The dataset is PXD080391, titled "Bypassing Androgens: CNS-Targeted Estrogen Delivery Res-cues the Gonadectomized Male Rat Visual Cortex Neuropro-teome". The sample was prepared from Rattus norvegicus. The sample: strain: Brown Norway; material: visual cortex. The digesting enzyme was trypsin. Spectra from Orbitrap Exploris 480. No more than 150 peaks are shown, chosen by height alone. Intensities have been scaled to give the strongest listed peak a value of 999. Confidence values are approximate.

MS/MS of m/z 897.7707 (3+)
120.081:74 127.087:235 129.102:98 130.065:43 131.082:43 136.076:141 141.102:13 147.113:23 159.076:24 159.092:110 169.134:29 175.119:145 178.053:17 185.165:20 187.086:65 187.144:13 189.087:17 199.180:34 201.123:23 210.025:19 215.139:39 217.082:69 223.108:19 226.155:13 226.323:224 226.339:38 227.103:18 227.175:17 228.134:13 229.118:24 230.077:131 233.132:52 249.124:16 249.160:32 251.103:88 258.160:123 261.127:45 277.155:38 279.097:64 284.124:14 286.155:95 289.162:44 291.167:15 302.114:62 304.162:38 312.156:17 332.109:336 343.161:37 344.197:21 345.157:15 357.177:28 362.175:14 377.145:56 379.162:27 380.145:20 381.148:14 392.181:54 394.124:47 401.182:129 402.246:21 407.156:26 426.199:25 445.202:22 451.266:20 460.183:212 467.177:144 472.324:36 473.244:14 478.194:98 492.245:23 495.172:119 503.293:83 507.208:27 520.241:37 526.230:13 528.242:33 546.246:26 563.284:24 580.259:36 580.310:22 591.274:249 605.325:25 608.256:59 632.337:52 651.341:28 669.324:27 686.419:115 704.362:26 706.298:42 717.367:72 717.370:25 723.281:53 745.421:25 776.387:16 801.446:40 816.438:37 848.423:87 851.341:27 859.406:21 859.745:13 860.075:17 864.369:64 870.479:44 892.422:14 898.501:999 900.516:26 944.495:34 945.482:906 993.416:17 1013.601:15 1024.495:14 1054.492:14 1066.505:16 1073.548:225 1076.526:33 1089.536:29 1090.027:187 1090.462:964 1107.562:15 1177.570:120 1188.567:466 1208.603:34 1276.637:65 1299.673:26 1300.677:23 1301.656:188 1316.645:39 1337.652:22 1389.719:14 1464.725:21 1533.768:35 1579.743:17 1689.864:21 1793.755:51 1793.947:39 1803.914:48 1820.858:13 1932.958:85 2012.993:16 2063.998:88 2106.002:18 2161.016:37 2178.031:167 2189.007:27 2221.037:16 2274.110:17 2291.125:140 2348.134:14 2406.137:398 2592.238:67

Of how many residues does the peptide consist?
Residue count: 21.

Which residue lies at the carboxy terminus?
Residue: arginine (R).

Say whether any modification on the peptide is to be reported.
No, none to report.

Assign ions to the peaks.
175.119: y1, 451.266: y3, 580.310: y4, 717.367: y5, 816.438: y6, 944.495: y7, 1107.562: y8, 1208.603: y9, 1337.652: y10, 669.324: y10 2+, 1533.768: y12, 1689.864: y13, 1803.914: y14, 1932.958: y15, 2063.998: y16, 2178.031: y17, 2291.125: y18, 2406.137: y19, 2592.238: y20, 286.155: b2, 401.182: b3, 563.284: y4-NH3, 2161.016: y17-NH3, 2274.110: y18-NH3, 258.160: a2, 343.161: DLN internal, 492.245: TYQV internal, 136.076: imm. Y, 159.092: imm. W

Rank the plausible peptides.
{"VWDLNMENRPVETYQVHEYLR": "99%"}